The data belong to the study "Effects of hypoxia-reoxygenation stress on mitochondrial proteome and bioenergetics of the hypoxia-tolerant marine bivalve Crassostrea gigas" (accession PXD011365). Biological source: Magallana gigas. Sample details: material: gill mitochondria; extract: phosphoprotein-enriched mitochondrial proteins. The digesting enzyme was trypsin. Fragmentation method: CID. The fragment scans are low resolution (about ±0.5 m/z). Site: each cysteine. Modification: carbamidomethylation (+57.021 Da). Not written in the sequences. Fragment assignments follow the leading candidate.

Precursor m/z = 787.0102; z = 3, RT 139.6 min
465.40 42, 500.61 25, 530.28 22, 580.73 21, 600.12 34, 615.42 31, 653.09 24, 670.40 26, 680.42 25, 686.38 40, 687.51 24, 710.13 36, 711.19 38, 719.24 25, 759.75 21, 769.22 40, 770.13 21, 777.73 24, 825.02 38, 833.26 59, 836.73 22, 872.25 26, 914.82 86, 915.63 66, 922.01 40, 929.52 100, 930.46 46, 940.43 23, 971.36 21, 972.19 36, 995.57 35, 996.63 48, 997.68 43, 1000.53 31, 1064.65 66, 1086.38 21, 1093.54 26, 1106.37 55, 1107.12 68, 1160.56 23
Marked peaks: 929.52 y8 | 465.40 y8^2 | 1000.53 y9 | 1160.56 y10 | 580.73 y10^2 | 825.02 y14^2 | 711.19 b6 | 1086.38 b9 | 600.12 b10^2 | 680.42 b11^2 | 1064.65 b18^2 | 719.24 y6 or y12^2 | 930.46 y8 iso1
Hits:
1. NCYGDTPDYLCAPIENMLGR: 0.90
Monoisotopic mass: 2358.0079 Da; Mass error: +0.4 ppm; Matched intensity: 34%; Bonds covered: 6 of 19; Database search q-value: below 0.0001; Protein match: Uncharacterized protein (CGI_10024915, K1QW55); Position in protein: 3-22; Species: Magallana gigas